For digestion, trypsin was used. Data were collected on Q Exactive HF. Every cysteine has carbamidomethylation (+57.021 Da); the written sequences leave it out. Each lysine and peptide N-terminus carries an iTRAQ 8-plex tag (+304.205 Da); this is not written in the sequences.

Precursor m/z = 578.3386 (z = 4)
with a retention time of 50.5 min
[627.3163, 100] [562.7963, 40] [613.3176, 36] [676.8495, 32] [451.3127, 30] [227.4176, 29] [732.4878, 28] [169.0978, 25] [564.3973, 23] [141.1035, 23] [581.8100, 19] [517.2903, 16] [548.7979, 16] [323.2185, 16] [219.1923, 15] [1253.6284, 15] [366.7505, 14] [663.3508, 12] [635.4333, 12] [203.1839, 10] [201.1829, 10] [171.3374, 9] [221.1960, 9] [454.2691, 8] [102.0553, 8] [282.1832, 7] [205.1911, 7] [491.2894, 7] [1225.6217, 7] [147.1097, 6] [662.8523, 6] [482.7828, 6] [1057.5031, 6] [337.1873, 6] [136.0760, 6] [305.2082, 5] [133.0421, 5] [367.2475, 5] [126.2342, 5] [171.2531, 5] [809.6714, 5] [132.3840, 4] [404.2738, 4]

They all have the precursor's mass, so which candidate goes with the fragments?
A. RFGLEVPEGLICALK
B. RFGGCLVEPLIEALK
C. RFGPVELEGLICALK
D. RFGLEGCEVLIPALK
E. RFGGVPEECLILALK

D, RFGLEGCEVLIPALK.

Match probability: 99%
Fragment annotation: {"627.3163": "b8++", "562.7963": "b7++", "676.8495": "b9++", "451.3127": "y1", "732.4878": "y4", "169.0978": "int. PA", "564.3973": "y2", "141.1035": "int. PA-CO", "1253.6284": "b8", "366.7505": "y4++", "635.4333": "y3", "454.2691": "b5++", "102.0553": "immonium E", "282.1832": "int. IPA", "482.7828": "b6++", "133.0421": "immonium C(cam)"}